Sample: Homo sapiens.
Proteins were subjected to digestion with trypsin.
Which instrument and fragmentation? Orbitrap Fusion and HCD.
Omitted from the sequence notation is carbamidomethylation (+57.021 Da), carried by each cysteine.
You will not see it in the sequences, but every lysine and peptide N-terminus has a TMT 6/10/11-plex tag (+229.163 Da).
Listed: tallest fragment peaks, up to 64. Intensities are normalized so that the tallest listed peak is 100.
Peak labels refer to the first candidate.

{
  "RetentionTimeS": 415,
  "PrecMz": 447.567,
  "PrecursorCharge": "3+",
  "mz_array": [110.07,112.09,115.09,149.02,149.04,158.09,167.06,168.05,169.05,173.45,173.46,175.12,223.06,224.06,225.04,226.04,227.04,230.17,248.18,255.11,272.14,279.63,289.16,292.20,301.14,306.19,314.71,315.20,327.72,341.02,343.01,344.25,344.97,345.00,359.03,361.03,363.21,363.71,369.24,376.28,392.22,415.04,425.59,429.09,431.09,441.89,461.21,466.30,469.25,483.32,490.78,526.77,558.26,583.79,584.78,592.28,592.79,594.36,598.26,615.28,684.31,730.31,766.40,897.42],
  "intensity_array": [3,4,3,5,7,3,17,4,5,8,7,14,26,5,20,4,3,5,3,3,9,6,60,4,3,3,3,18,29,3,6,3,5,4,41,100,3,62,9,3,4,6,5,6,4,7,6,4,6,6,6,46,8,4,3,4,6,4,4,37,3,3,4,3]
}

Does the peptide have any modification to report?
Yes. What should be reported: deamidation on N4.

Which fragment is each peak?
b4++	363.71
y2	289.16
b8++	526.77
y6	615.28
y1	175.12
y2-NH3	272.14
y5	558.26
prec-NH3+++	441.89
y4	461.21
b2	483.32
b7++	469.25
y5++	279.63
intact tag	230.17
immonium R-NH3	112.09
y6-NH3	598.26
b5-NH3	766.40
b3-NH3	594.36
b2-NH3	466.30
b5++	392.22
b9++	583.79
b3++	306.19
y7	730.31
y1-NH3	158.09

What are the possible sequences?
- RPQN[Deamidated]GPGDNR (almost certain, 99%)

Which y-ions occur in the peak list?
y1, y2, y4, y5, y6 and y7.

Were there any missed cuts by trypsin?
It has none.